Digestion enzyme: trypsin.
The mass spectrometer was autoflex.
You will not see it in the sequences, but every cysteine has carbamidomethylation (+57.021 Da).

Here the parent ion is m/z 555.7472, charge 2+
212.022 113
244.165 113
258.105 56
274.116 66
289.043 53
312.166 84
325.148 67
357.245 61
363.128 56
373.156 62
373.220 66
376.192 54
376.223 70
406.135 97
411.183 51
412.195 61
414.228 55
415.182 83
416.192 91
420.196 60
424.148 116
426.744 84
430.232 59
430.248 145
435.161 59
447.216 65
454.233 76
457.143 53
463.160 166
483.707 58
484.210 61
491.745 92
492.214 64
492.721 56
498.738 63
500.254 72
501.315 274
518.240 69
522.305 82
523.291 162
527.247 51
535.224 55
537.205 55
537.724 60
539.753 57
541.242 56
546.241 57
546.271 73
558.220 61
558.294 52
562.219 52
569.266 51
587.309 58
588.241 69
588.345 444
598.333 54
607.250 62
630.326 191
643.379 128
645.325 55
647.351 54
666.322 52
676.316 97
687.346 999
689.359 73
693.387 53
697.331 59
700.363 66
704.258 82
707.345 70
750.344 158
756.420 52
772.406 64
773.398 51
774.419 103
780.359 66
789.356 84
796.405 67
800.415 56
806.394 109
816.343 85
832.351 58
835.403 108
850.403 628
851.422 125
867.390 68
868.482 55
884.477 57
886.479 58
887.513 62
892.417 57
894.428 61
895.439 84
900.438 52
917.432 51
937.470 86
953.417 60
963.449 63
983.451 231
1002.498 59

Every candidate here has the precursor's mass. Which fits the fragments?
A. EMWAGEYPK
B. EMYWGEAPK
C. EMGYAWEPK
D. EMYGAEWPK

Best fit: D
For the b and y ions, the match counts are 3 for A, 4 for B, 3 for C and 6 for D.

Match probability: 98%
Assigned peaks: {"244.165": "y(2)", "406.135": "b(3)-H2O", "424.148": "b(3)", "430.248": "y(3)", "463.160": "b(4)-H2O", "630.326": "y(5)", "687.346": "y(6)", "850.403": "y(7)", "963.449": "y(8)-H2O"}